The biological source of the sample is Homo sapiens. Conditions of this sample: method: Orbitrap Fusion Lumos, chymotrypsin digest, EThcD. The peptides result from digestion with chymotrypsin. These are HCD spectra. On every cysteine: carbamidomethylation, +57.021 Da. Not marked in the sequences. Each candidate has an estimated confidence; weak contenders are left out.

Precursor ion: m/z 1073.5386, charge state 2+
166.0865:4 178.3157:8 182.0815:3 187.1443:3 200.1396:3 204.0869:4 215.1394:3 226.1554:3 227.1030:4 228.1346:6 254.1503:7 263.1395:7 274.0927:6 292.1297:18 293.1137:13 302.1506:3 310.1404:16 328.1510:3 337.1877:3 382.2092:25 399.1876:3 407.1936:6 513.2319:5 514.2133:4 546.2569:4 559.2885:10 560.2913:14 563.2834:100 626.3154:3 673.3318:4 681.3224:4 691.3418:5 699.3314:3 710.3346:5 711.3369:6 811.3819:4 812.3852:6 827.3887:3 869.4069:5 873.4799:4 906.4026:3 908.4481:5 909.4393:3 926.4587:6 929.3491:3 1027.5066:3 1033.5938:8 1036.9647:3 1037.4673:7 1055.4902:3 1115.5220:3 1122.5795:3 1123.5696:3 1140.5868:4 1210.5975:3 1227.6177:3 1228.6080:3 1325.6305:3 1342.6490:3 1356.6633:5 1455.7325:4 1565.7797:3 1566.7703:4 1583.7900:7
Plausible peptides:
1. NLPETANSVTLSDLQPGVQY | 0.99
Explained intensity: 65%; Bonds covered: 12 of 19; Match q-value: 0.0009; Protein match: Fibronectin (FN1, P02751); Residues: 857-876
Peaks accounted for: [(182.0815, "y1"), (310.1404, "y2"), (563.2834, "y5"), (691.3418, "y6"), (228.1346, "b2"), (626.3154, "b6"), (827.3887, "b8"), (926.4587, "b9"), (1027.5066, "b10"), (1140.5868, "b11"), (1227.6177, "b12"), (1342.6490, "b13"), (1455.7325, "b14"), (1583.7900, "b15"), (292.1297, "y2-H2O"), (293.1137, "y2-NH3"), (546.2569, "y5-NH3"), (908.4481, "b9-H2O"), (909.4393, "b9-NH3"), (1122.5795, "b11-H2O"), (1123.5696, "b11-NH3"), (1210.5975, "b12-NH3"), (1325.6305, "b13-NH3"), (1565.7797, "b15-H2O"), (1566.7703, "b15-NH3"), (200.1396, "a2"), (187.1443, "TL-CO internal"), (215.1394, "TL internal"), (227.1030, "PE internal"), (254.1503, "PGV internal"), (328.1510, "PET internal"), (382.2092, "QPGV internal"), (399.1876, "PETA internal"), (513.2319, "PETAN internal")]